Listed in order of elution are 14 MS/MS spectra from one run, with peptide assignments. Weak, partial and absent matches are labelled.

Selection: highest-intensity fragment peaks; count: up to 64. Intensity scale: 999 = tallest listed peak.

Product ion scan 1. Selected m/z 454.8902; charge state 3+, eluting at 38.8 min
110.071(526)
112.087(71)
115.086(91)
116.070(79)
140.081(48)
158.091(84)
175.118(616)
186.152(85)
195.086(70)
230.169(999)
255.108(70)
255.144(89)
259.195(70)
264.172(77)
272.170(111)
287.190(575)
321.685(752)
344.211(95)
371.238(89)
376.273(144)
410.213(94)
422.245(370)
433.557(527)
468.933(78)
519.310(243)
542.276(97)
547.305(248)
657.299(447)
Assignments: 175.12 = y1 +R, 272.17 = y2 +P, 371.24 = y3 +V, 264.17 = y4++ +R, 321.69 = y5++ +D, 344.21 = b1 +[+229.1629]-N, 158.09 = y1-NH3, 255.14 = y2-NH3, 542.28 = b3-CH4SO, 657.30 = b4-CH4SO, 433.56 = p-CH4SO+++, 112.09 = immonium R-NH3, 230.17 = cleaved tag
Ranking:
* [+229.1629]-NM[+15.9949]DDDRVPR, very high
Modifications: a TMT 6/10/11-plex tag on the N-terminus and oxidation on M2
Calculated monoisotopic mass: 1361.6561 Da
Bond coverage: 6 of 8
Precursor neutral mass: 1361.649 Da

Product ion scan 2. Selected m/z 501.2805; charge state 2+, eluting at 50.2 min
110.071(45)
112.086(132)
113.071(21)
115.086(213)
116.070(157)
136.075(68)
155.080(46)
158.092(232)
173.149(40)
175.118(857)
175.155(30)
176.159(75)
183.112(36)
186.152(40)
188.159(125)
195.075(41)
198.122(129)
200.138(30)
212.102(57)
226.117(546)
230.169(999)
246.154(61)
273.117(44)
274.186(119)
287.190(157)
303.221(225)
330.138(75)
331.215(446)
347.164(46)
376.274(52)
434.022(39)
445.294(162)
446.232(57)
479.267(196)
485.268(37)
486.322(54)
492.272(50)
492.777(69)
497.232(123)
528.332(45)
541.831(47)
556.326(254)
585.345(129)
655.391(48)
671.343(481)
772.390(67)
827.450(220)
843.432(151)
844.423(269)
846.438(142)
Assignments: 175.12 = y1 +R, 347.16 = y3 +GD, 446.23 = y4 +V, 671.34 = y6 +PQ, 331.22 = b1 +[+229.1629]-T, 556.33 = b3 +PQ, 655.39 = b4 +V, 158.09 = y1-NH3, 273.12 = y2-NH3, 330.14 = y3-NH3, 303.22 = a1, 528.33 = a3, 492.27 = p-H2O++, 198.12 = internal PQ-CO, 226.12 = internal PQ, 497.23 = internal PQVGD, 112.09 = immonium R-NH3, 230.17 = cleaved tag
Ranking:
* [+229.1629]-TPQVGDR, moderate
Precursor neutral mass: 1000.546 Da

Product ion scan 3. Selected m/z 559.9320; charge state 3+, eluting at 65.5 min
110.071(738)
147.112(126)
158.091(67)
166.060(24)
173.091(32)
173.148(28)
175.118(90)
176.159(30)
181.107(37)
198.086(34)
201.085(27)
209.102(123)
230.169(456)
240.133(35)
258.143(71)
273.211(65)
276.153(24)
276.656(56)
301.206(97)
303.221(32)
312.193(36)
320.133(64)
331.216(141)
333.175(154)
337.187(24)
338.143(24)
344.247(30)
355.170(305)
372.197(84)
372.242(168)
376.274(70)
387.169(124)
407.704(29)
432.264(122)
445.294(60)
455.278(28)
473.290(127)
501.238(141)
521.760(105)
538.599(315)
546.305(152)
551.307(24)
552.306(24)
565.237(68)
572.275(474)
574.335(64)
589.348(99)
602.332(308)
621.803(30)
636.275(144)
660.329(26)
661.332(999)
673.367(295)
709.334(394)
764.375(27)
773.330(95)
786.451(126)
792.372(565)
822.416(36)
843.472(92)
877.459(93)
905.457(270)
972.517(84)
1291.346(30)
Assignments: 175.12 = y1 +R, 565.24 = y4 +ENM[+15.9949], 636.28 = y5 +A, 773.33 = y6 +H, 387.17 = y6++, 331.22 = b1 +[+229.1629]-T, 432.26 = b2 +T, 546.31 = b3 +N, 661.33 = b4 +D, 792.37 = b5 +M, 905.46 = b6 +I, 521.76 = b7++ +H, 621.80 = b9++ +AE, 158.09 = y1-NH3, 372.20 = y3-CH4SO, 501.24 = y4-CH4SO, 572.28 = y5-CH4SO, 709.33 = y6-CH4SO, 355.17 = y6-CH4SO++, 822.42 = y7-CH4SO, 303.22 = a1, 764.38 = a5, 877.46 = a6, 538.60 = p-CH4SO+++, 173.09 = internal AE-CO, 181.11 = internal HA-CO, 201.09 = internal AE, 209.10 = internal HA, 320.13 = internal HAE-H2O, 338.14 = internal HAE, 110.07 = immonium H, 230.17 = cleaved tag
Ranking:
* [+229.1629]-TTNDMIHAENM[+15.9949]R, very high
Modifications: a TMT 6/10/11-plex tag on the N-terminus and oxidation on M11
Calculated monoisotopic mass: 1676.7813 Da
Bond coverage: 10 of 11
Protein match: Moesin (Msn, O35763)
Precursor neutral mass: 1676.774 Da

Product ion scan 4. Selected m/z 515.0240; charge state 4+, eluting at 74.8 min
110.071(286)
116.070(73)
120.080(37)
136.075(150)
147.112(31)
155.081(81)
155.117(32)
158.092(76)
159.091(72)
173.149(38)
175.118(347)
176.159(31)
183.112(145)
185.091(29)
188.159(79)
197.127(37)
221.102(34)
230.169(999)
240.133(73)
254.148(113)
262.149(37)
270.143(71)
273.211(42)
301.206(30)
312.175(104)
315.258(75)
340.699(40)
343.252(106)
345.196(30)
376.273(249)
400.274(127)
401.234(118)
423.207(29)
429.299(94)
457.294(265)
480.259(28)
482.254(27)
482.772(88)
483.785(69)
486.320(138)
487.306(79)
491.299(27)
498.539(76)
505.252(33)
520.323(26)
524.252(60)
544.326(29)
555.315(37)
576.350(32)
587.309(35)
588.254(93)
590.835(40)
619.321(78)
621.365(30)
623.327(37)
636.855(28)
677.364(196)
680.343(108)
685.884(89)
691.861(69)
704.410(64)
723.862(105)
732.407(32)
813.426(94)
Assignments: 175.12 = y1 +R, 312.18 = y2 +H, 588.25 = y4 +M[+15.9949]E, 587.31 = y7++ +K[+229.1629]EV, 680.34 = y9++ +DA, 723.86 = y10++ +S, 343.25 = b1 +[+229.1629]-L, 400.27 = b2 +G, 457.29 = b3 +G, 813.43 = b7, 621.37 = b9++ +AK[+229.1629], 685.88 = b10++ +E, 158.09 = y1-NH3, 423.21 = y3-H2O, 524.25 = y4-CH4SO, 555.32 = y7-CH4SO++, 691.86 = y10-CH4SO++, 677.36 = b10-NH3++, 315.26 = a1, 429.30 = a3, 544.33 = internal DAK[+229.1629], 110.07 = immonium H, 230.17 = cleaved tag
Ranking:
* [+229.1629]-LGGGPSDAK[+229.1629]EVM[+15.9949]EHR, very high
Modifications: a TMT 6/10/11-plex tag on the N-terminus, a TMT 6/10/11-plex tag on K9 and oxidation on M12
Calculated monoisotopic mass: 2056.0777 Da
Bond coverage: 12 of 14
Precursor neutral mass: 2056.067 Da

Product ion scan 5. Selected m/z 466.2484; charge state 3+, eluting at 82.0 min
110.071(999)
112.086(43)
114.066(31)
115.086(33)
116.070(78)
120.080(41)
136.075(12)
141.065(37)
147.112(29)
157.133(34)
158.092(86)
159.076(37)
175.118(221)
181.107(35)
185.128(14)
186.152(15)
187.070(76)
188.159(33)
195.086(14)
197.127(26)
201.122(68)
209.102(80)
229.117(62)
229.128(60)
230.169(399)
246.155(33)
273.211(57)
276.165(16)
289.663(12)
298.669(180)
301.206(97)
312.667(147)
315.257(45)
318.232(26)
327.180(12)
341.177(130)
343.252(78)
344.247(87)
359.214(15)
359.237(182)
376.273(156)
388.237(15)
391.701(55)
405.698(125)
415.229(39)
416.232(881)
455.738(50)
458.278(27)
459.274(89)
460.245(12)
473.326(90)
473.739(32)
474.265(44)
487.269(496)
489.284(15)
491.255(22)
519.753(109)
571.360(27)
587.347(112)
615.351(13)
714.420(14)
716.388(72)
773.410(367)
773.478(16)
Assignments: 175.12 = y1 +R, 246.16 = y2 +A, 359.24 = y3 +L, 474.27 = y4 +D, 587.35 = y5 +L, 716.39 = y6 +E, 773.41 = y7 +G, 455.74 = y8++ +H, 491.26 = y9++ +A, 301.21 = b1 +[+229.1629]-A, 416.23 = b2 +D, 487.27 = b3 +A, 312.67 = b4++ +H, 341.18 = b5++ +G, 405.70 = b6++ +E, 519.75 = b8++ +LD, 158.09 = y1-NH3, 229.13 = y2-NH3, 273.21 = a1, 388.24 = a2, 459.27 = a3, 460.25 = p-H2O+++, 157.13 = internal LA-CO, 159.08 = internal DA-CO, 181.11 = internal AH-CO, 185.13 = internal LA, 187.07 = internal DA, 195.09 = internal HG, 201.12 = internal LD-CO, 209.10 = internal AH, 229.12 = internal LD, 110.07 = immonium H, 112.09 = immonium R-NH3, 230.17 = cleaved tag
Ranking:
* [+229.1629]-ADAHGELDLAR, very high
Modifications: a TMT 6/10/11-plex tag on the N-terminus
Calculated monoisotopic mass: 1395.7309 Da
Bond coverage: 10 of 10
Precursor neutral mass: 1395.723 Da

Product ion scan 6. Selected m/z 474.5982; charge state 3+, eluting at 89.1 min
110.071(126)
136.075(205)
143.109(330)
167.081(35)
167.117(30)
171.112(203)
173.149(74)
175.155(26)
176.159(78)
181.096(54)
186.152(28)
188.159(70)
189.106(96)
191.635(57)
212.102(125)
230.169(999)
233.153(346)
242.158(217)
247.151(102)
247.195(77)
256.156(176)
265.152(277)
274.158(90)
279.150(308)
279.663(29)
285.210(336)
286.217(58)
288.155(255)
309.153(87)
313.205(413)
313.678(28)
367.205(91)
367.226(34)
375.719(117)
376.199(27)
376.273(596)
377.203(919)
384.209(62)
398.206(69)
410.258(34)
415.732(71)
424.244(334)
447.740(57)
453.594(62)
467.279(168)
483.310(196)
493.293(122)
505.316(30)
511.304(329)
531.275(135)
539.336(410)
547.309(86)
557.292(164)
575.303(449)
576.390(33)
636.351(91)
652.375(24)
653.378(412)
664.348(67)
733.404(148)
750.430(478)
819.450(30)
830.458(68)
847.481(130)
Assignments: 376.27 = y1 +K[+229.1629], 539.34 = y2 +Y, 653.38 = y3 +N, 750.43 = y4 +P, 375.72 = y4++, 847.48 = y5 +P, 424.24 = y5++, 377.20 = b1 +[+229.1629]-M[+15.9949], 575.30 = b3 +PT, 636.35 = y3-NH3, 733.40 = y4-NH3, 367.21 = y4-NH3++, 830.46 = y5-NH3, 415.73 = y5-NH3++, 410.26 = b2-CH4SO, 511.30 = b3-CH4SO, 557.29 = b3-H2O, 819.45 = b6-CH4SO, 547.31 = a3, 212.10 = internal PN, 309.15 = internal PPN, 136.08 = immonium Y, 230.17 = cleaved tag
Ranking:
* [+229.1629]-M[+15.9949]PTPPNYK[+229.1629], very high
Modifications: a TMT 6/10/11-plex tag on the N-terminus, oxidation on M1 and a TMT 6/10/11-plex tag on K8
Calculated monoisotopic mass: 1420.7790 Da
Bond coverage: 6 of 7
Protein match: Transketolase (Tkt, P50137)
Precursor neutral mass: 1420.773 Da

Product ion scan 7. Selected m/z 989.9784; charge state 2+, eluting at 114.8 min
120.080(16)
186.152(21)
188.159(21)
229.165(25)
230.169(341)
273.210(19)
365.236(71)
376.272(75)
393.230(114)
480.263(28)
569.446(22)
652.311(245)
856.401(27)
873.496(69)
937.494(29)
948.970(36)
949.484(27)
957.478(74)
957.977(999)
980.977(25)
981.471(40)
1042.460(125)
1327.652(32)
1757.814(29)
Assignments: 376.27 = y1 +K[+229.1629], 937.49 = y7, 1327.65 = y11, 393.23 = b1 +[+229.1629]-Y, 480.26 = b2 +S, 652.31 = b4 +GD, 856.40 = b6 +FG, 1042.46 = b8 +AD, 873.50 = y7-CH4SO, 365.24 = a1, 957.98 = p-CH4SO++, 980.98 = p-H2O++, 981.47 = p-NH3++, 120.08 = immonium F, 230.17 = cleaved tag
Ranking:
* [+229.1629]-YSGDFGADAQGAM[+15.9949]SK[+229.1629], high
Modifications: a TMT 6/10/11-plex tag on the N-terminus, oxidation on M13 and a TMT 6/10/11-plex tag on K15
Calculated monoisotopic mass: 1977.9508 Da
Bond coverage: 6 of 14
Protein match: Myoglobin (Mb, Q9QZ76)
Precursor neutral mass: 1977.942 Da

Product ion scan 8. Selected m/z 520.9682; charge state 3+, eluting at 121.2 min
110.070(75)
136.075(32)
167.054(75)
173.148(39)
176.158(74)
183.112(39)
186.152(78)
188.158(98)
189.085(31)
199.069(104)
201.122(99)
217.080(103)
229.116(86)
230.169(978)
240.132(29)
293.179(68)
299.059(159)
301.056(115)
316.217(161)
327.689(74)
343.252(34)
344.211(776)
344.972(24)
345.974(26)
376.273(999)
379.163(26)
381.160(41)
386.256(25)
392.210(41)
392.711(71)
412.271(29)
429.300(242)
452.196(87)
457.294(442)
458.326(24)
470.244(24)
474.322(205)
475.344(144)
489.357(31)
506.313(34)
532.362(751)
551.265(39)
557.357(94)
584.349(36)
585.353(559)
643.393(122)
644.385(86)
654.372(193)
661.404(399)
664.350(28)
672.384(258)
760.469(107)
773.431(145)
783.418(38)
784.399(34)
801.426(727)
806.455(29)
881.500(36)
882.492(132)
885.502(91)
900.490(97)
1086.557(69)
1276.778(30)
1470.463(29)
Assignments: 376.27 = y1 +K[+229.1629], 475.34 = y2 +V, 532.36 = y3 +G, 661.40 = y4 +E, 760.47 = y5 +V, 344.21 = b1 +[+229.1629]-N, 457.29 = b2 +L, 585.35 = b3 +Q, 672.38 = b4 +S, 801.43 = b5 +E, 900.49 = b6 +V, 1086.56 = b8 +EG, 643.39 = y4-H2O, 654.37 = b4-H2O, 783.42 = b5-H2O, 784.40 = b5-NH3, 316.22 = a1, 429.30 = a2, 557.36 = a3, 644.39 = a4, 773.43 = a5, 189.09 = internal SE-CO, 199.07 = internal SE-H2O, 201.12 = internal EV-CO, 217.08 = internal SE, 229.12 = internal EV, 230.17 = cleaved tag
Ranking:
* [+229.1629]-NLQSEVEGVK[+229.1629], very high
Modifications: a TMT 6/10/11-plex tag on the N-terminus and a TMT 6/10/11-plex tag on K10
Calculated monoisotopic mass: 1559.8925 Da
Bond coverage: 9 of 9
Precursor neutral mass: 1559.883 Da

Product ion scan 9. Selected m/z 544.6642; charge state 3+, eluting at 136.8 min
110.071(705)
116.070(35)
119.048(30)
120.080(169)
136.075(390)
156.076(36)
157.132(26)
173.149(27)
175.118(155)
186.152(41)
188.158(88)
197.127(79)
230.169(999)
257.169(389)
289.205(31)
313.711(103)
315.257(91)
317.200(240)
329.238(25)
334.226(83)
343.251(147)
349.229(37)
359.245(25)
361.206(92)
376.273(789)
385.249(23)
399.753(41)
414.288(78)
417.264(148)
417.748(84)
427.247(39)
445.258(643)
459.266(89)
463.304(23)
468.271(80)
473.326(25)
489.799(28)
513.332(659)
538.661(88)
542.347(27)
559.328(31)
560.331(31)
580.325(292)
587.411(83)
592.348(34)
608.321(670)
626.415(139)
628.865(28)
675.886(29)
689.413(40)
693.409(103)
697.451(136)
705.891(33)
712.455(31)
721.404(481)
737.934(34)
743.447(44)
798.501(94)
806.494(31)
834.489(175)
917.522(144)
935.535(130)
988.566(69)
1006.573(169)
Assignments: 376.27 = y1 +K[+229.1629], 513.33 = y2 +H, 257.17 = y2++, 626.42 = y3 +I, 313.71 = y3++, 697.45 = y4 +A, 349.23 = y4++, 798.50 = y5 +T, 399.75 = y5++, 317.20 = b1 +[+229.1629]-S, 445.26 = b2 +Q, 608.32 = b3 +Y, 721.40 = b4 +L, 834.49 = b5 +L, 935.54 = b6 +T, 1006.57 = b7 +A, 628.87 = b9++ +IH, 359.25 = y1-NH3, 427.25 = b2-H2O, 917.52 = b6-H2O, 988.57 = b7-H2O, 289.21 = a1, 417.26 = a2, 580.33 = a3, 693.41 = a4, 806.49 = a5, 538.66 = p-H2O+++, 110.07 = immonium H, 136.08 = immonium Y, 230.17 = cleaved tag
Ranking:
* [+229.1629]-SQYLLTAIHK[+229.1629], very high
Modifications: a TMT 6/10/11-plex tag on the N-terminus and a TMT 6/10/11-plex tag on K10
Calculated monoisotopic mass: 1630.9812 Da
Bond coverage: 9 of 9
Precursor neutral mass: 1630.971 Da

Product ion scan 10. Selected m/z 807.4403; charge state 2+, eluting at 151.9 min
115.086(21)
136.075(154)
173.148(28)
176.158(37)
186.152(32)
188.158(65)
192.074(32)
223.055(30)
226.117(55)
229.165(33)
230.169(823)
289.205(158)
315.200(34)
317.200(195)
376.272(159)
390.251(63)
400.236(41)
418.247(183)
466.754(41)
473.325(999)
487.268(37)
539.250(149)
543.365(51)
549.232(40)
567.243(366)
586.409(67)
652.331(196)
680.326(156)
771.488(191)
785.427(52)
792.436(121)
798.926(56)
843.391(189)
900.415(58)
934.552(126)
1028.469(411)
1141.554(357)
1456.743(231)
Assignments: 376.27 = y1 +K[+229.1629], 473.33 = y2 +P, 586.41 = y3 +L, 771.49 = y5 +GQ, 934.55 = y6 +Y, 317.20 = b1 +[+229.1629]-S, 418.25 = b2 +T, 567.24 = b3 +C[+45.9877], 680.33 = b4 +L, 843.39 = b5 +Y, 900.42 = b6 +G, 1028.47 = b7 +Q, 1141.55 = b8 +L, 400.24 = b2-H2O, 549.23 = b3-H2O, 289.21 = a1, 390.25 = a2, 539.25 = a3, 652.33 = a4, 798.93 = p-NH3++, 136.08 = immonium Y, 230.17 = cleaved tag
Ranking:
* [+229.1629]-STC[+45.9877]LYGQLPK[+229.1629], very high
Modifications: a TMT 6/10/11-plex tag on the N-terminus, methylthio (MMTS) blocking on C3 and a TMT 6/10/11-plex tag on K10
Calculated monoisotopic mass: 1612.8723 Da
Bond coverage: 9 of 9
Precursor neutral mass: 1612.866 Da

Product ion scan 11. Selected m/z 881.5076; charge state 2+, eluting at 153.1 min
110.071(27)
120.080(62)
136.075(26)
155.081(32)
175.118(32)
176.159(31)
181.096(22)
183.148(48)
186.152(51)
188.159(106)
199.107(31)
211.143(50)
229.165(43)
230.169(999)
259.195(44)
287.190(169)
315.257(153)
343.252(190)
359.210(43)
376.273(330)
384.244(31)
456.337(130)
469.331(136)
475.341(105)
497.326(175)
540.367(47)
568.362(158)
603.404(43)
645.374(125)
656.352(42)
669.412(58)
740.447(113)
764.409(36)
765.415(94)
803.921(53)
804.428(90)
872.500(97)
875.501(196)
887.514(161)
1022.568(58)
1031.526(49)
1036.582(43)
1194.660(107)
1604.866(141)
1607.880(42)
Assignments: 376.27 = y1 +K[+229.1629], 475.34 = y2 +V, 875.50 = y6, 1022.57 = y7 +F, 1194.66 = y9 +TA, 287.19 = b1 +[+229.1629]-G, 384.24 = b2 +P, 497.33 = b3 +L, 568.36 = b4 +A, 669.41 = b5 +T, 740.45 = b6 +A, 887.51 = b7 +F, 259.20 = a1, 469.33 = a3, 540.37 = a4, 872.50 = p-H2O++, 183.15 = internal PL-CO, 211.14 = internal PL, 120.08 = immonium F, 230.17 = cleaved tag
Ranking:
* [+229.1629]-GPLATAFPSSEVK[+229.1629], very high
Modifications: a TMT 6/10/11-plex tag on the N-terminus and a TMT 6/10/11-plex tag on K13
Calculated monoisotopic mass: 1761.0078 Da
Bond coverage: 9 of 12
Precursor neutral mass: 1761.001 Da

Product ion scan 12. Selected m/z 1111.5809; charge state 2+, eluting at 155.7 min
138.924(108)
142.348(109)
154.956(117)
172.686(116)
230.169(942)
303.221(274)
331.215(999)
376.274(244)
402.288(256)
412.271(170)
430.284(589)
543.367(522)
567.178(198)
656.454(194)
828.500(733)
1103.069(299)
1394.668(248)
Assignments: 376.27 = y1 +K[+229.1629], 1394.67 = y11, 331.22 = b1 +[+229.1629]-T, 430.28 = b2 +V, 543.37 = b3 +L, 656.45 = b4 +L, 828.50 = b6 +GD, 412.27 = b2-H2O, 303.22 = a1, 402.29 = a2, 1103.07 = p-NH3++, 230.17 = cleaved tag
Ranking:
* [+229.1629]-TVLLGDSTEGGSGWQEK[+229.1629], high
Modifications: a TMT 6/10/11-plex tag on the N-terminus and a TMT 6/10/11-plex tag on K17
Calculated monoisotopic mass: 2221.1632 Da
Bond coverage: 6 of 16
Precursor neutral mass: 2221.147 Da

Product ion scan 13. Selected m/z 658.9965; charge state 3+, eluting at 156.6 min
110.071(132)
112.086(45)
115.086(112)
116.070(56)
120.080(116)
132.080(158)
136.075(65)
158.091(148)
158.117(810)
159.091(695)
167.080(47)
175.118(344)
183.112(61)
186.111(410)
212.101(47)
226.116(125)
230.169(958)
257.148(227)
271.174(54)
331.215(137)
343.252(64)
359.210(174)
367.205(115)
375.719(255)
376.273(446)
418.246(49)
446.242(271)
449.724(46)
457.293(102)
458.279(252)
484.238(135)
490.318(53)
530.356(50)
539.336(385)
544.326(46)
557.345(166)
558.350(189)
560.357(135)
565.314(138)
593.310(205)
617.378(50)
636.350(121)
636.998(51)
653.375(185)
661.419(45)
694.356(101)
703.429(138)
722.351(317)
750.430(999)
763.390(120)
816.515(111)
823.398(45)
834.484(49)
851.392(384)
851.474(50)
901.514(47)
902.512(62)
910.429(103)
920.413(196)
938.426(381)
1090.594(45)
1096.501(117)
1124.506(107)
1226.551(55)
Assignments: 376.27 = y1 +K[+229.1629], 539.34 = y2 +Y, 653.38 = y3 +N, 750.43 = y4 +P, 375.72 = y4++, 851.47 = y5 +T, 359.21 = b1 +[+229.1629]-E, 446.24 = b2 +S, 593.31 = b3 +F, 722.35 = b4 +E, 851.39 = b5 +E, 938.43 = b6 +S, 1124.51 = b7 +W, 636.35 = y3-NH3, 367.21 = y4-NH3++, 920.41 = b6-H2O, 331.22 = a1, 418.25 = a2, 565.31 = a3, 694.36 = a4, 823.40 = a5, 910.43 = a6, 1096.50 = a7, 212.10 = internal PN, 120.08 = immonium F, 136.08 = immonium Y, 159.09 = immonium W, 230.17 = cleaved tag
Ranking:
* [+229.1629]-ESFEESWTPNYK[+229.1629], very high
Modifications: a TMT 6/10/11-plex tag on the N-terminus and a TMT 6/10/11-plex tag on K12
Calculated monoisotopic mass: 1973.9777 Da
Bond coverage: 11 of 11
Precursor neutral mass: 1973.968 Da

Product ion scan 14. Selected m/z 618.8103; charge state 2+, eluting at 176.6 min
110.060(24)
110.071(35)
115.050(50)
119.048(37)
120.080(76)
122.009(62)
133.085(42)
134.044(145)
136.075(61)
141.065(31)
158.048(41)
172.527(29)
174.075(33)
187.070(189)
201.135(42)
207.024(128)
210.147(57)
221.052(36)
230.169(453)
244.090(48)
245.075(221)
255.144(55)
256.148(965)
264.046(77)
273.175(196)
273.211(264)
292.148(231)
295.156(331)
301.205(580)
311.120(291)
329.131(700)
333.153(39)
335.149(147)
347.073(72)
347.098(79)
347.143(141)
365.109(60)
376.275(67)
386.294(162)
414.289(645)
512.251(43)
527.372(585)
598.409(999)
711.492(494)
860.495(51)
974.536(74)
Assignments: 134.04 = y1 +D, 301.21 = b1 +[+229.1629]-A, 414.29 = b2 +L, 527.37 = b3 +L, 598.41 = b4 +A, 711.49 = b5 +L, 860.50 = b6 +C[+45.9877], 974.54 = b8 +GG, 245.08 = y2-H2O, 273.21 = a1, 386.29 = a2, 115.05 = internal GG, 187.07 = internal GE, 207.02 = internal C[+45.9877]G, 244.09 = internal GGE, 264.05 = internal C[+45.9877]GG, 230.17 = cleaved tag
Ranking:
* [+229.1629]-ALLALC[+45.9877]GGED, very high
Modifications: a TMT 6/10/11-plex tag on the N-terminus and methylthio (MMTS) blocking on C6
Calculated monoisotopic mass: 1235.6093 Da
Bond coverage: 8 of 9
Precursor neutral mass: 1235.606 Da

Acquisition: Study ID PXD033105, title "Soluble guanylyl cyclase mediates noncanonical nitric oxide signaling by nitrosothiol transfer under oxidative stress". The study's record names Mus musculus and Rattus norvegicus. Proteins digested with trypsin, TMT 10-plex labelled, pooled, high-pH RP fractionated; biotinylated (formerly S-nitrosated) peptides enriched by avidin affinity; nano-LC C18 on Orbitrap, data-dependent CID MS/MS. Proteolysis was carried out with trypsin. Note that the instrument was Q Exactive HF.